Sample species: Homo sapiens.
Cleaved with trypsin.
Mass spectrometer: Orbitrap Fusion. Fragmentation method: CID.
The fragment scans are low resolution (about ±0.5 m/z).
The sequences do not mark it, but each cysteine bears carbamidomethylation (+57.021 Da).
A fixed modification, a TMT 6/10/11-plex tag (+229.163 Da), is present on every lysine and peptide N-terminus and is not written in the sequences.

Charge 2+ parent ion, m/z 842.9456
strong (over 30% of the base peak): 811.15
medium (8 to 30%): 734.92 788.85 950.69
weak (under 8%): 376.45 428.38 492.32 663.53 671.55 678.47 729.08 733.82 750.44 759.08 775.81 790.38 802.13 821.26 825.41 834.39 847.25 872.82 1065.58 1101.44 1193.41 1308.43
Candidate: M(ox)DQDSLSSSLK 0.99
Calculated mass: 1683.8755 Da
Precursor error: +0.7 ppm
Matched intensity: 5%
Species: Homo sapiens
Order not fixed by the main ion series: M1-D4, S5-S7, S8-K11
Fragment assignments: y4+ (663.53); y7+ (950.69)